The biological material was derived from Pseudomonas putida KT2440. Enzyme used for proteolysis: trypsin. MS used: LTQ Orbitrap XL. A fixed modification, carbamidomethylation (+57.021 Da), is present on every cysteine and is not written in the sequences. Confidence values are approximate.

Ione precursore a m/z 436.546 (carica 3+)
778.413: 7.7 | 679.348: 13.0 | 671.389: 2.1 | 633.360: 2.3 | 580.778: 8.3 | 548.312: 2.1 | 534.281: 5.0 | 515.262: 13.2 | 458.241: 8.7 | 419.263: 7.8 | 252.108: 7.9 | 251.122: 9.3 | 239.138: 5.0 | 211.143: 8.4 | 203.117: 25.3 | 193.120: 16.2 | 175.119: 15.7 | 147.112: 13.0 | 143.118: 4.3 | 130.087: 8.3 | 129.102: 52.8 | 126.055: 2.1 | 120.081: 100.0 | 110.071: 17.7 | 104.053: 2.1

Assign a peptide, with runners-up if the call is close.
- FMNHVMESGKK (confidence 99%)

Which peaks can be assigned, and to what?
immonium M at 104.053; immonium H at 110.071; immonium F at 120.081; y1-H2O at 129.102; y1-NH3 at 130.087; y1 at 147.112; a2 at 251.122; internal NH at 252.108; y4 at 419.263; y8++ at 458.241; y9++ at 515.262; y5 at 548.312; y10++ at 580.778; y6 at 679.348; y7 at 778.413

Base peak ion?
You are looking at immonium F at m/z 120.081, which corresponds to the immonium ion of phenylalanine.

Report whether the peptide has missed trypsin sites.
Missed after K10; count 1.

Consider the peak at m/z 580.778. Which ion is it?
The signal at m/z 580.778 corresponds to y10++, namely the last 10 residues (MNHVMESGKK), charge 2+.